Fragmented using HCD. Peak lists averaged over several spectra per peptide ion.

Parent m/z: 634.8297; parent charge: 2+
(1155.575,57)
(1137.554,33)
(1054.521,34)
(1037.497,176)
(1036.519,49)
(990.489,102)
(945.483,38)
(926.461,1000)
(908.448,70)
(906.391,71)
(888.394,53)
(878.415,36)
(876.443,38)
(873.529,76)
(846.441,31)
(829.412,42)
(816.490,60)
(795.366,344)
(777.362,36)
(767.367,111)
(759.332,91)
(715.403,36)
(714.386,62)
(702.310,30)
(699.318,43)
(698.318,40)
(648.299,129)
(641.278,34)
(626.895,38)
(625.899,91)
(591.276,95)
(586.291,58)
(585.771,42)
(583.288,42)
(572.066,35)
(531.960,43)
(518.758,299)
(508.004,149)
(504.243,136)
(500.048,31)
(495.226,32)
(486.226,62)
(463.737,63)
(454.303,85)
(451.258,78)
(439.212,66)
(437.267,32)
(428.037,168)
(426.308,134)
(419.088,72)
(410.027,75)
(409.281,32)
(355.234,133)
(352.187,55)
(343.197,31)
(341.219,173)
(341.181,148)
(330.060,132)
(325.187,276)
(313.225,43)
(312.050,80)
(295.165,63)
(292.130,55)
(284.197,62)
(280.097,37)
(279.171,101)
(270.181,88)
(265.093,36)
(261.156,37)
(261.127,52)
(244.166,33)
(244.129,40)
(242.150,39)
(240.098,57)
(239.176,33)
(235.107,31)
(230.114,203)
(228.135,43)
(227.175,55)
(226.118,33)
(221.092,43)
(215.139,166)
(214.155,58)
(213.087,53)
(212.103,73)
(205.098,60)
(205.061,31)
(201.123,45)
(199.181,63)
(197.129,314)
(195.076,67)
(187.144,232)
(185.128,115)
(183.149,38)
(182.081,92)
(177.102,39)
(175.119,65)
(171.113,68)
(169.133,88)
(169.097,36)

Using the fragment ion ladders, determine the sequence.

The precursor appears at m/z 634.8297 with charge 2+; its neutral mass is 1267.645 Da.

y ladder, read from the C-terminal end, beginning with water plus a proton (19.018):
y2 279.171: +260.153 = perhaps F + L/I (order unknown)
y? 586.291: +307.120 = a gap of unknown composition
y? 714.386: +128.095 = K
y? 829.412: +115.026 = D
y? 926.461: +97.049 = P
y? 1054.521: +128.060 = Q
y? 1155.575: +101.054 = T
Interval from the last y ion to the full peptide (MH+): 113.08 = L/I

b ions, from the N-terminus, starting at a proton (1.007):
b2 215.139: +214.132 = perhaps L/I + T (order unknown)
b3 343.197: +128.058 = Q
b? 846.441: +503.244 = a gap of unknown composition
b? 990.489: +144.048 = perhaps G + S (order unknown)
b? 1137.554: +147.065 = F
Whole peptide (MH+, less water) minus the last b ion: 113.09 = L/I

Between the cleavages of b 846.441 and y 586.291, by the precursor mass: 163.07 = Y

These steps get as far as LTQPDKY(144.048 Da)FL, leaving the gaps open. L is written for L/I.

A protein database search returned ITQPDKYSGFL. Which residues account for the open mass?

144.048 Da is SG, whose residues add up to 144.053.
Its calculated mass is 1267.645 Da, and the precursor gives 1267.645.

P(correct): 99%
Peak assignments: 279.17 y2+; 586.29 y5+; 714.39 y6+; 829.41 y7+; 926.46 y8+; 463.74 y8++; 1054.52 y9+; 1155.58 y10+; 215.14 b2+; 343.20 b3+; 846.44 b7+; 990.49 b9+; 1137.55 b10+; 261.16 y2-H2O+; 908.45 y8-H2O+; 1036.52 y9-H2O+; 1037.50 y9-NH3+; 518.76 y9-H2O++; 197.13 b2-H2O+; 325.19 b3-H2O+; 187.14 a2+; 292.13 internal SGF; 341.18 internal PDK; 504.24 internal PDKY; 591.28 internal PDKYS; 648.30 internal PDKYSG